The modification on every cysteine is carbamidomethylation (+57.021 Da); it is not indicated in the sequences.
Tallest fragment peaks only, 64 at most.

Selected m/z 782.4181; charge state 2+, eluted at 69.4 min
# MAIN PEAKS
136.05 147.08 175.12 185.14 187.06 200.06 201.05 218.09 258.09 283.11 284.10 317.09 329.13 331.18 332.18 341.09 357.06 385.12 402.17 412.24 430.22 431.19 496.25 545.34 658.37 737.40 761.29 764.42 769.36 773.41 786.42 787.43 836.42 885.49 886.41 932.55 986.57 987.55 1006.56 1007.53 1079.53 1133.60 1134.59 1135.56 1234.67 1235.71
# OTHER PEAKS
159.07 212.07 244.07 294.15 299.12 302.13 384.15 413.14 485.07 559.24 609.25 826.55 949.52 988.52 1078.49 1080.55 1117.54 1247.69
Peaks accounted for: 147.08 = y(1), 218.09 = y(2), 331.18 = y(3), 545.34 = y(5), 658.37 = y(6), 787.43 = y(7), 987.55 = y(9), 1134.59 = y(10), 1235.71 = y(11), 258.09 = b(3), 329.13 = b(4), 200.06 = y(2)-H2O, 201.05 = y(2)-NH3, 559.24 = b(6)-H2O, 402.17 = a(5), 412.24 = y(4)-H2O or b(5)-H2O, 430.22 = b(5) or y(4), 1117.54 = b(11)-NH3 or y(10)-NH3, 773.41 = parent-H2O++, 988.52 = y(9) 13C, 1135.56 = y(10) 13C
Best candidate: AGEATFTVQ[Deamidated]LDVLAK (possible, 45%) or AGEATFTVQLDVLAK as its M+1 isotope (unlikely, 5%)
The 1 Da shift has two readings: isotope or deamidation.
Neutral mass: 1562.822 Da

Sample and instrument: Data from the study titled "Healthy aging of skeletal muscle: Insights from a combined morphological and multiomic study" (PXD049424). The sample material stems from Homo sapiens. Cryosections lysed in SDS buffer with sonication, reduced (TCEP), alkylated (IAA), S-Trap trypsin digestion; nano-LC C18 120 min gradient, DIA acquisition on Orbitrap with iRT standards; MaxQuant library-based LFQ. Recorded for this sample: material: skeletal muscle biopsy; clinical group: healthy (no neuromuscular disorder); extract: whole tissue protein lysate, tryptic digest. Enzyme: trypsin. The instrument in this experiment was Orbitrap Fusion Lumos; ions were fragmented by HCD. MS2 resolution: low (0.5 m/z tolerance).